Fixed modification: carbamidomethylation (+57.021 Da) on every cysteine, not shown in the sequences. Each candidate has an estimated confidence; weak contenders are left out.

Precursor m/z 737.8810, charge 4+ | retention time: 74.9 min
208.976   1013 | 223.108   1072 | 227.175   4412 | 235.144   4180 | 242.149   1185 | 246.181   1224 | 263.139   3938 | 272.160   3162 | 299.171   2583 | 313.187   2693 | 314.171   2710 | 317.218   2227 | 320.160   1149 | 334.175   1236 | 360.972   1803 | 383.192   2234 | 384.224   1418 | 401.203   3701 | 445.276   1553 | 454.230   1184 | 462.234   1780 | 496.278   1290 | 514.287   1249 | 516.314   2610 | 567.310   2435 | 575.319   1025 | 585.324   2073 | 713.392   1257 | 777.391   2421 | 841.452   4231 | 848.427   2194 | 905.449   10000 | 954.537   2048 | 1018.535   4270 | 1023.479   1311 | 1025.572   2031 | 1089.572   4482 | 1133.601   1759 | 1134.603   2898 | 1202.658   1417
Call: SLAEIAMSYGYVYVAQIALGANM[Oxidation]AQAVK
Estimated probability: 99%
Mods: oxidation on M23; Calculated monoisotopic mass: 2947.4824 Da; Explained intensity: 84%; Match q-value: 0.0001; Protein match: Pyruvate:ferredoxin oxidoreductase (nifJ, C7GD83); Measured neutral mass: 2947.495 Da; Stretches of unproven order: S1-A3, M7-G10, Y11-Q16, N22-M23, V27-K28
Ions assigned:
y9+ 905.449
y11+ 1089.572
y10+ 1018.535
y9-CH4SO+ 841.452
internal-YV-CO 235.144
internal-YV 263.139
b4+ 401.203
b3+ 272.160
internal-LAE 314.171
internal-AQI 313.187
y5+ 516.314
internal-VAQ 299.171
b6-H2O+ 567.310
y7+ 777.391
b4-H2O+ 383.192
y3+ 317.218
y8+ 848.427
b6+ 585.324
y10-CH4SO+ 954.537
y11-CH4SO+ 1025.572
internal-YVAQ 462.234
y4+ 445.276
internal-AQIA 384.224
y12+ 1202.658
b10+ 1023.479
b5-H2O+ 496.278
y7-CH4SO+ 713.392
b5+ 514.287
internal-YVA 334.175
y2+ 246.181
internal-QI 242.149
internal-GYV 320.160

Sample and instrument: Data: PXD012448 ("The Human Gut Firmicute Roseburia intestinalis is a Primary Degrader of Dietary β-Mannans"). The biological material was derived from Roseburia intestinalis L1-82. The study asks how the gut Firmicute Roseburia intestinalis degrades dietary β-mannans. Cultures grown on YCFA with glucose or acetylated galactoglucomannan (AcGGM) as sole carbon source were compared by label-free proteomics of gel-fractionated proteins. Experimental condition: strain: L1-82; genome: PRJNA30005; medium: YCFA with 0.5% glucose; time: mid-exponential phase. Proteins were subjected to digestion with trypsin. Run on Q Exactive, fragmented with HCD.